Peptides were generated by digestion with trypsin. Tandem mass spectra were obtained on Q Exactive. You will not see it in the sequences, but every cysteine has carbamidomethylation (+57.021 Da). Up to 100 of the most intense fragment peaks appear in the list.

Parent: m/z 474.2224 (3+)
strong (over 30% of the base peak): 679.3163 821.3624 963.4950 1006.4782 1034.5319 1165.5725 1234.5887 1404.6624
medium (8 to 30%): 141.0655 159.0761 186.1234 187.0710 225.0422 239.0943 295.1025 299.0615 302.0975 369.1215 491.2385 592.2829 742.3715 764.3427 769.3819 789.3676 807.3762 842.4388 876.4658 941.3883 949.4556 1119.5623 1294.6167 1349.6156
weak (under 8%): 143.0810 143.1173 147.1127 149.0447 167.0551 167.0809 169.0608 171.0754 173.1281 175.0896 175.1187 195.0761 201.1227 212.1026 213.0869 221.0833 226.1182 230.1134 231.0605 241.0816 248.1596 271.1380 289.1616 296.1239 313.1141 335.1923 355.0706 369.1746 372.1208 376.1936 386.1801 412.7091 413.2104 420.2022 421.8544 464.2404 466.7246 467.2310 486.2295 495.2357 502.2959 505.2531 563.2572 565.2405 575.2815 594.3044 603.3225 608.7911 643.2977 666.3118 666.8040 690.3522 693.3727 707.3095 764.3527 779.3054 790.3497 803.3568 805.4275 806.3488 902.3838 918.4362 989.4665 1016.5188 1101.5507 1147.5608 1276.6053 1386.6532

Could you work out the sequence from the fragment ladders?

Precursor m/z 474.2224, charge 3+, neutral mass 1419.645 Da.

y series, read from the C-terminus, beginning at water plus a proton (19.018):
y1 147.1127: +128.0949 = K
y2 248.1596: +101.0469 = T
y3 335.1923: +87.0327 = S
y 764.3427: +429.1504 = a stretch that the mass alone does not identify
y 821.3624: +57.0197 = G
y 949.4556: +128.0932 = K
y 1006.4782: +57.0226 = G
y 1119.5623: +113.0841 = L/I
y 1234.5887: +115.0264 = D
y 1349.6156: +115.0269 = D
The whole peptide (MH+) lies 71.04 above the last y ion, matching A

The b series is read from the N-terminus and starts from a proton (1.007):
b 187.0710: +186.0637 = possibly W, or A + D, or E + G
b 302.0975: +115.0265 = D

Combined: ADDLGKG[gap 429.1504]STK. These steps give only the mass of each gap. L = Leu or Ile.

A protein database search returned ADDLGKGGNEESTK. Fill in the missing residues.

Gap 429.1504 -> GNEE (429.150)
The peptide's calculated mass is 1419.648 Da.

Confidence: confident
Assignments:
* 147.1127 = y1
* 159.0761 = a2
* 169.0608 = b2-H2O
* 187.0710 = b2
* 248.1596 = y2
* 302.0975 = b3
* 335.1923 = y3
* 608.7911 = y12-H2O^2+
* 666.3118 = y13-H2O^2+
* 666.8040 = y13-NH3^2+
* 764.3427 = y7
* 803.3568 = y8-H2O
* 821.3624 = y8
* 949.4556 = y9
* 1006.4782 = y10
* 1101.5507 = y11-H2O
* 1119.5623 = y11
* 1234.5887 = y12
* 1349.6156 = y13